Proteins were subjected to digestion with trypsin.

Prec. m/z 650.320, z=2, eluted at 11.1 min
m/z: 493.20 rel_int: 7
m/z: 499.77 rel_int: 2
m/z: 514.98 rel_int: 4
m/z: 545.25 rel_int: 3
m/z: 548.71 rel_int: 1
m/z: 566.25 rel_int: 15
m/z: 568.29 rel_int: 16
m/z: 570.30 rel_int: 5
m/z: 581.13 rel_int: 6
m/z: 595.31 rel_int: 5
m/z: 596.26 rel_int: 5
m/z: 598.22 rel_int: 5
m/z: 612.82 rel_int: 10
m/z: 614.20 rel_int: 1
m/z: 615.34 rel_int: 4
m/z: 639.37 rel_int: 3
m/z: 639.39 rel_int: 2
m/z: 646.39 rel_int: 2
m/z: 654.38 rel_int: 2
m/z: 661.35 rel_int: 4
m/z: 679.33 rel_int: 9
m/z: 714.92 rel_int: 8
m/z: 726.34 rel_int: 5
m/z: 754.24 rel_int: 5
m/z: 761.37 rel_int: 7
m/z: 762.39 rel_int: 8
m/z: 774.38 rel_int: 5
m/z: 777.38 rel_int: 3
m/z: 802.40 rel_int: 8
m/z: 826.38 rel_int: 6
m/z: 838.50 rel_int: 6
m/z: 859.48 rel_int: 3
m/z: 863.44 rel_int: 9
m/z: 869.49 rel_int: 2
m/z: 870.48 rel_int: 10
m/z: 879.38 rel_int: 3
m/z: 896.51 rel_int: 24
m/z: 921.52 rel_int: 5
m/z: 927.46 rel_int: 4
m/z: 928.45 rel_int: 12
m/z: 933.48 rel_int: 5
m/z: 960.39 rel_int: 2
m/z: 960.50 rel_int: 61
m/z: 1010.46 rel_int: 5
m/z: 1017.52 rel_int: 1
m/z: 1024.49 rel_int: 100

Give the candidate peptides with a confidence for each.
FQPTFLM[+15.9949]M[+15.9949]PR
Conf.: 98%

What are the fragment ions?
m/z 566.25: y_4
m/z 615.34: y_5-CH4SO
m/z 679.33: y_5
m/z 826.38: y_6
m/z 927.46: y_7
m/z 960.50: y_8-CH4SO
m/z 1010.46: b_8-H2O
m/z 1024.49: y_8

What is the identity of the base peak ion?
m/z 1024.49 is identified as y_8, representing the last 8 residues (PTFLMMPR), charge 1+.

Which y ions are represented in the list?
y4, y5, y6, y7 and y8.